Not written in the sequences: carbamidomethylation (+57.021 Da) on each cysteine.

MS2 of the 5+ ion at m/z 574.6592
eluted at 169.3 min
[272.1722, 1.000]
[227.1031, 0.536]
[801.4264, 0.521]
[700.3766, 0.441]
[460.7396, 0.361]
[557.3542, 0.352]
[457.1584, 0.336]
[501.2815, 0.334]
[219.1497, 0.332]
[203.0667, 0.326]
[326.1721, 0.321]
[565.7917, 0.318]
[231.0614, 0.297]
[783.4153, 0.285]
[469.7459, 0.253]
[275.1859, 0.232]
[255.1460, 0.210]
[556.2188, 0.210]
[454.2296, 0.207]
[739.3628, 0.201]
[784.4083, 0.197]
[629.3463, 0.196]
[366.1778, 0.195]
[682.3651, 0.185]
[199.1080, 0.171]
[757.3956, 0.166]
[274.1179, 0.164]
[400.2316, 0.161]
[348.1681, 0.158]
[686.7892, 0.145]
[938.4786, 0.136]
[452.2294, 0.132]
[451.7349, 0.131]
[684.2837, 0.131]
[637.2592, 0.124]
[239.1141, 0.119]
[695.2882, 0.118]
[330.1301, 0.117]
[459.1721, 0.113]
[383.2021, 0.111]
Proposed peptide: DDPEVQFSWFVDDVEVHTAQTQPR, carrying an aluminium ion in place of three protons (+23.958 Da) at an undetermined site - 0.40
Precursor neutral mass: 2868.260 Da
Annotation:
y2 +PR	272.1722
y3 +Q	400.2316
y4 +T	501.2815
y5 +Q	629.3463
y6 +A	700.3766
y7 +T	801.4264
y8 +H	938.4786
y8++	469.7459
b2 +DD	231.0614
b4 +PE	457.1584
b5 +V	556.2188
b6 +Q	684.2837
y2-NH3	255.1460
y3-NH3	383.2021
y6-H2O	682.3651
y7-H2O	783.4153
y7-NH3	784.4083
y8-H2O++	460.7396
a2	203.0667
int. PE-CO	199.1080
int. PE	227.1031
int. HT	239.1141
int. SW	274.1179
int. PEV	326.1721
int. EVH-H2O	348.1681
int. EVH	366.1778
int. PEVQ	454.2296

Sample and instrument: The peptides result from digestion with trypsin. The instrument in this experiment was Q Exactive HF; ions were fragmented by HCD.